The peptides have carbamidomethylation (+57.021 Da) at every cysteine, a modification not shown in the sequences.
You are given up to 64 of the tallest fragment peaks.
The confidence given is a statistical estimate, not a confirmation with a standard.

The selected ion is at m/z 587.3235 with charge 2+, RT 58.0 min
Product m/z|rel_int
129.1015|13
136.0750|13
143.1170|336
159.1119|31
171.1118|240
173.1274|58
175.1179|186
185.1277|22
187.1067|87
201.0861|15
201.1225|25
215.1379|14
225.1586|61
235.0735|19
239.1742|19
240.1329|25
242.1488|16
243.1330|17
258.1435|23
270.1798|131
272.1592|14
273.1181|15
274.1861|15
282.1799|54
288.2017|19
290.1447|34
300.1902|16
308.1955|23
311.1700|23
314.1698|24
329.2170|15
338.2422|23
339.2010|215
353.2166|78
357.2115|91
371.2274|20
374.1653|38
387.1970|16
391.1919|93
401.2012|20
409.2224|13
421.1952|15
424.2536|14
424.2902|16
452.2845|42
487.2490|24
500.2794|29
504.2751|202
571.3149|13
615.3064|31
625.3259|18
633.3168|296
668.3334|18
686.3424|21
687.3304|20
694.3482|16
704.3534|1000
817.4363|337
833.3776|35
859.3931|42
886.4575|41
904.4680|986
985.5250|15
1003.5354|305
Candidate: GIVSIAELTDR (very strong)
Mods: none; Formula: C50H88N14O18; Mass error: -6.5 ppm; Explained intensity: 90%; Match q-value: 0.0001; Precursor neutral mass: 1172.632 Da; Order not shown by the fragments: G1-I2
Peak assignments: 143.1170 a2+ | 159.1119 internal VS-CO | 171.1118 b2+ | 173.1274 internal SI-CO | 175.1179 y1+ | 185.1277 internal IA | 187.1067 internal VS | 201.0861 internal AE | 201.1225 internal SI | 215.1379 internal LT | 243.1330 internal EL | 270.1798 b3+ | 272.1592 internal SIA | 273.1181 y2-NH3+ | 282.1799 internal IVS-H2O | 290.1447 y2+ | 300.1902 internal IVS | 314.1698 internal IAE | 329.2170 a4+ | 339.2010 b4-H2O+ | 357.2115 b4+ | 371.2274 internal VSIA | 374.1653 y3-NH3+ | 391.1919 y3+ | 401.2012 internal SIAE | 409.2224 y7++ | 452.2845 b5-H2O+ | 487.2490 y4-NH3+ | 504.2751 y4+ | 615.3064 y5-H2O+ | 633.3168 y5+ | 686.3424 y6-H2O+ | 687.3304 y6-NH3+ | 704.3534 y6+ | 817.4363 y7+ | 886.4575 y8-H2O+ | 904.4680 y8+ | 985.5250 y9-H2O+ | 1003.5354 y9+

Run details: Peptides were generated by digestion with trypsin. Which instrument and fragmentation? Orbitrap Fusion Lumos and HCD.